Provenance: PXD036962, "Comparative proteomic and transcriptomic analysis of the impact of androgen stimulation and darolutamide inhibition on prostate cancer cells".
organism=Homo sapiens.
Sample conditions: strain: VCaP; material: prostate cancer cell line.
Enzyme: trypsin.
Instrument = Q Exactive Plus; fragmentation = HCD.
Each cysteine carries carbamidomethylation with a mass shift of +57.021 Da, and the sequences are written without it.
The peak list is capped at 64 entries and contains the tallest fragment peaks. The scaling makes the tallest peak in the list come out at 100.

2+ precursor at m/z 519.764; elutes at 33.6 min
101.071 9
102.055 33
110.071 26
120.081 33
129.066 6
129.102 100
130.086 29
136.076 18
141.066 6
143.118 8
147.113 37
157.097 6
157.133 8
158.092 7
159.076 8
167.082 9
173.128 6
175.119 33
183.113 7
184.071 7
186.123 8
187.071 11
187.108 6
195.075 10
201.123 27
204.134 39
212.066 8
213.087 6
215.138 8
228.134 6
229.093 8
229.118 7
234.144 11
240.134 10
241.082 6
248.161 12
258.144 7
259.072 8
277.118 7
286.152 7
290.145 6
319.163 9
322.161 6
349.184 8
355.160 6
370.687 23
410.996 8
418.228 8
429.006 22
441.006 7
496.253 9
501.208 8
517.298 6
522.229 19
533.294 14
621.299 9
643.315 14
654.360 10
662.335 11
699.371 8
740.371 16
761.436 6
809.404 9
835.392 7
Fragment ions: 147.113: y1 +K, 204.134: y2 +G, 319.163: y3 +D, 418.228: y4 +V, 517.298: y5 +V, 654.360: y6 +H, 522.229: b4, 621.299: b5 +V, 835.392: b7 +VD, 129.102: y1-H2O, 130.086: y1-NH3, 186.123: y2-H2O, 187.108: y2-NH3, 229.118: a2, 101.071: Imm-Q, 102.055: Imm-E, 110.071: Imm-H
Potential peptides:
  (+27.99)-VEQHVVDGK: 0.80
Neutral mass: 1037.513 Da